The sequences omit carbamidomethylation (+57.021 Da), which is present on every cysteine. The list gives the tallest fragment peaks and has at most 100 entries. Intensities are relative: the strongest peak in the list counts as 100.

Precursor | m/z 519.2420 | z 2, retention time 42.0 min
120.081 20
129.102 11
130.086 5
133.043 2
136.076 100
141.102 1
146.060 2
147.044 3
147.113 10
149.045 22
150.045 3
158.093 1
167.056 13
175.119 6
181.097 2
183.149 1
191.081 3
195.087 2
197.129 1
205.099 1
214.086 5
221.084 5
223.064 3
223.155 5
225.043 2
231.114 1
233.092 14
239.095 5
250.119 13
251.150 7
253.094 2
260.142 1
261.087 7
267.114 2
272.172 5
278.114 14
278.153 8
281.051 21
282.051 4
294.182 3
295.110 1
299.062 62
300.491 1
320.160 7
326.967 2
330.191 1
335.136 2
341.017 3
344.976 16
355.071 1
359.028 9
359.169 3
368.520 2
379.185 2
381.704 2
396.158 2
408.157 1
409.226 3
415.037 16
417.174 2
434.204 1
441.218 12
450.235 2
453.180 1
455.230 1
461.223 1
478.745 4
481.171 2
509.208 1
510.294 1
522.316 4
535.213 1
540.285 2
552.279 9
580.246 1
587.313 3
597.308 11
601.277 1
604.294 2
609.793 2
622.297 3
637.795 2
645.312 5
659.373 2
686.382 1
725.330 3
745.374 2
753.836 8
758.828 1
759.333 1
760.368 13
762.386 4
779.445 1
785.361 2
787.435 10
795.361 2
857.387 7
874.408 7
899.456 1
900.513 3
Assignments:
129.10	y1-H2O
130.09	y1-NH3
136.08	immonium Y
147.11	y1
250.12	a2
260.14	y2-H2O
261.09	b2-NH3
278.11	b2
278.15	y2
320.16	int. YGV
335.14	int. NYG
434.20	int. NYGV
441.22	y3
481.17	b4-NH3
540.29	y4
580.25	b5-NH3
597.31	y5
760.37	y6
857.39	y7-NH3
874.41	y7
Best candidate: YNYGVYMK, 99%
Bond coverage: 7 of 7
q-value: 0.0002
Source protein: Haptoglobin (hp, A0A1Z1ED57)
Precursor neutral mass: 1036.469 Da
Probable co-eluting peptide: HLTVPVSER (2+), giving y1 175.12, b2 251.15, y5 587.31, y6 686.38, y7 787.44, y8 900.51

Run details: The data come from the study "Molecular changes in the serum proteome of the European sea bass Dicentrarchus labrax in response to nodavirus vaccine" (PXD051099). Sample species: Dicentrarchus labrax. Sample details: material: blood serum. Protease: trypsin. Spectra from Orbitrap Exploris 480.